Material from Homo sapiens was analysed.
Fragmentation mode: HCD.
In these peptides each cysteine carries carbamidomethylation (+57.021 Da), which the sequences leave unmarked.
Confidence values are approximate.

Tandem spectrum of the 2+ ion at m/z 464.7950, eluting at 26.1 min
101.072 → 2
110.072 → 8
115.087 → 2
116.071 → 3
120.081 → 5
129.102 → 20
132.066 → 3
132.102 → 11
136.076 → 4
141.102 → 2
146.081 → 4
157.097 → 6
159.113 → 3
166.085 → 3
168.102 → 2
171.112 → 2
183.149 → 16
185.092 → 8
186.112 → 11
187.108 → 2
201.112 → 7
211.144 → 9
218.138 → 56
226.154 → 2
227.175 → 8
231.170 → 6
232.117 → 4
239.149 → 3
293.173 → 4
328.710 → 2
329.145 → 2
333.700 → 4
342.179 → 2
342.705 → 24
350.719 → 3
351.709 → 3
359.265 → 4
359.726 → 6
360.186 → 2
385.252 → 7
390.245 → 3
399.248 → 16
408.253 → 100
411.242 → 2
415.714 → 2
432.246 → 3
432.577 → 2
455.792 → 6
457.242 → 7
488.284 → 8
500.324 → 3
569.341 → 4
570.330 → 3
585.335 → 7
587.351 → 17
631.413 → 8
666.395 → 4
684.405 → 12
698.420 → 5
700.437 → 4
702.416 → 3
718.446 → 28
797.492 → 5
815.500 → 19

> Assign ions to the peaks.
y(1) +I	132.102
y(2) +V	231.170
y(3) +K	359.265
y(6) +GSK	631.413
y(7) +S	718.446
y(7)(2+)	359.726
y(8) +P	815.500
y(8)(2+)	408.253
b(2) +LP	211.144
b(6)	570.330
b(7) +K	698.420
b(8) +V	797.492
b(8)(2+)	399.248
y(7)-H2O	700.437
y(7)-H2O(2+)	350.719
b(8)-H2O(2+)	390.245
a(2)	183.149
precursor-H2O(2+)	455.792
int. PS-CO	157.097
int. PS	185.092
int. PSGS	329.145
int. SGSK	360.186
int. PSGSK	457.242
int. PSGSKK	585.335

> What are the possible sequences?
LPSGSKKVI (firm)